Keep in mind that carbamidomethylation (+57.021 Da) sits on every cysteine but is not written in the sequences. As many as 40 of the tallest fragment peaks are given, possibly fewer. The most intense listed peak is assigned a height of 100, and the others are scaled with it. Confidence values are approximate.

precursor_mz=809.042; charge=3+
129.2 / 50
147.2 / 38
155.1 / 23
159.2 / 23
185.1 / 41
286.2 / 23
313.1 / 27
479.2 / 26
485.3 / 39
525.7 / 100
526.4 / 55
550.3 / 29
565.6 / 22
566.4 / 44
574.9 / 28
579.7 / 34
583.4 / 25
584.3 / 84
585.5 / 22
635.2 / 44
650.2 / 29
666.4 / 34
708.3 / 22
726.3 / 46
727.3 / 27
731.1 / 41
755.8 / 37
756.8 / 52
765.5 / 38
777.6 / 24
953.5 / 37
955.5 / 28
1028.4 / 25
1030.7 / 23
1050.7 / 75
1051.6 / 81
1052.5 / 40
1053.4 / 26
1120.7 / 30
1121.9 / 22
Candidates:
1) AAPGGTTAVSCCGANPGMVSWFVK (fairly confident)
Formula: C104H161N29O32S3 | Theoretical neutral mass: 2424.1025 Da | Cleavages seen: 5 of 23 | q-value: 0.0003 | Precursor neutral mass: 2424.104 Da | Order taken from the database: A1-N15, G17-M18, S20-V23
Annotation: y9 (1050.7) | y1-18 (129.2) | y1 (147.2) | y6 (765.5) | y8 (953.5) | y5 (666.4) | b11-18 (955.5) | W immonium (159.2)

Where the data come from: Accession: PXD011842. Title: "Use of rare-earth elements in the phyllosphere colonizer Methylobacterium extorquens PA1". Material from Methylorubrum extorquens PA1 was analysed. Peptides were generated by digestion with trypsin. Fragmentation: HCD; instrument: Orbitrap Fusion. The fragment scans are low resolution (about ±0.5 m/z).